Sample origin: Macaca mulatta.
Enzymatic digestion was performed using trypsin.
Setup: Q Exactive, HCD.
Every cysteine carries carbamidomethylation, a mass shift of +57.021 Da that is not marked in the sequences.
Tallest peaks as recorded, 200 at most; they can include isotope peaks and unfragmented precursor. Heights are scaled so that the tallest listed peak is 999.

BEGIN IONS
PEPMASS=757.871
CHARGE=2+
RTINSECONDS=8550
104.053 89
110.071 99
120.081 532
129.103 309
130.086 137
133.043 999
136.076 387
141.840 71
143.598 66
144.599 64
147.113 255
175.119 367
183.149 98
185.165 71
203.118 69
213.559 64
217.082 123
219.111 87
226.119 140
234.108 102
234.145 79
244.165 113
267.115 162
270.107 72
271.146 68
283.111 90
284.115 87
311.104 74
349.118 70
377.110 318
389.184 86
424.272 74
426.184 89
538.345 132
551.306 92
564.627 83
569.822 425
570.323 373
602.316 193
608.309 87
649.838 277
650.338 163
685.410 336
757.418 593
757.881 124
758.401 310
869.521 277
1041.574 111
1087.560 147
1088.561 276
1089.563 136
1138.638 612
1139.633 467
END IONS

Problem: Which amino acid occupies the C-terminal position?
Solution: R = arginine.

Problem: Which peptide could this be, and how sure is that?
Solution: TDCPGDALFHLLR
Probability: 0.90

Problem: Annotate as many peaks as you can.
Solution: imm H at 110.071 | imm F at 120.081 | imm C(cam) at 133.043 | y1 at 175.119 | b2 at 217.082 | PGD internal at 270.107 | a3 at 349.118 | b3 at 377.110 | y4 at 538.345 | y10++ at 569.822 | y10++ isotope at 570.323 | y11++ at 649.838 | y11++ isotope at 650.338 | y5 at 685.410 | y7 at 869.521 | y9 at 1041.574 | y10 at 1138.638 | y10 isotope at 1139.633

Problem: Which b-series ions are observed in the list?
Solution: b2 and b3.

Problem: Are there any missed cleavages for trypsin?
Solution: Zero missed sites.

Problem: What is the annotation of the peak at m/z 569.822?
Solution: m/z 569.822 represents y10++, namely the last 10 residues (PGDALFHLLR), charge 2+.